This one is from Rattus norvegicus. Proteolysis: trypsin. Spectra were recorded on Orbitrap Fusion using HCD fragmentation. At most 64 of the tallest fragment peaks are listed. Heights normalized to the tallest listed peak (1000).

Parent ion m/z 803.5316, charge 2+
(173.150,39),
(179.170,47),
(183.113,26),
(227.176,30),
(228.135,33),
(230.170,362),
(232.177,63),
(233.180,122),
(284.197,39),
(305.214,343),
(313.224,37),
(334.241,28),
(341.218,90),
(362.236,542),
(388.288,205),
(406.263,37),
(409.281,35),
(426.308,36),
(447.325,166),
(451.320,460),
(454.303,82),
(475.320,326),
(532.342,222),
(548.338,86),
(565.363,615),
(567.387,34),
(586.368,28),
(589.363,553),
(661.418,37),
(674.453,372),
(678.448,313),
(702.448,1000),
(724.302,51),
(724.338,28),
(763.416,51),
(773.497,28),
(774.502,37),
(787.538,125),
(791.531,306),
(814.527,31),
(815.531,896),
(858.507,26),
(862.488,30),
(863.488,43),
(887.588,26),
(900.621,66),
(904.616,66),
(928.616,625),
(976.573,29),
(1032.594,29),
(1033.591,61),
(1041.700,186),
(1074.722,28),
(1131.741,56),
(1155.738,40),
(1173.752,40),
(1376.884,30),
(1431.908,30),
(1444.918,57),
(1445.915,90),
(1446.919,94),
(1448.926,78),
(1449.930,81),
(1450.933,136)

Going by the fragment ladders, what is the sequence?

The precursor ion at m/z 803.5316 carries charge 2+, so its neutral mass is 1605.049 Da.

y series (read from the C-terminus; start 19.018, water plus a proton):
y1 451.320: +432.302 = K(+304.21)
y2 565.363: +114.043 = N
y3 678.448: +113.085 = L/I
y4 791.531: +113.083 = L/I
y5 904.616: +113.085 = L/I
y7 1074.722: +170.106 = a gap that fits A + V, or G + L/I (order open)
y8 1131.741: +57.019 = G
Last y ion to MH+: 474.31 = a gap that fits A + V, or G + L/I, after taking off the terminal +304.21 (order open)

In the b series, reading runs from the N-terminus and begins at a proton (1.007):
b1 362.236: +361.229 = G with the terminal +304.21
b2 475.320: +113.084 = L/I
b3 532.342: +57.022 = G
b4 589.363: +57.021 = G
b5 702.448: +113.085 = L/I
b6 815.531: +113.083 = L/I
b7 928.616: +113.085 = L/I
b8 1041.700: +113.084 = L/I
b9 1155.738: +114.038 = N
End of the b ladder to MH+ - H2O: 432.31 = K(+304.21)

The match is [TMTpro]-GLGGLILINK[TMTpro] (calculated mass 1605.047 Da). The masses do not tell L from I, so that choice is not read from the ladders.

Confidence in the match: 0.99
Fragment assignments: y1+ 451.320, y2+ 565.363, y3+ 678.448, y4+ 791.531, y5+ 904.616, y7+ 1074.722, y8+ 1131.741, b1+ 362.236, b2+ 475.320, b3+ 532.342, b4+ 589.363, b5+ 702.448, b6+ 815.531, b7+ 928.616, b8+ 1041.700, b9+ 1155.738, y2-NH3+ 548.338, y3-NH3+ 661.418, y4-NH3+ 774.502, y5-NH3+ 887.588, a1+ 334.241, a2+ 447.325, a5+ 674.453, a6+ 787.538, a7+ 900.621, internal-LI 227.176, internal-IN 228.135, internal-GLI 284.197, internal-LIN 341.218, internal-ILIN 454.303, cleaved tag 305.214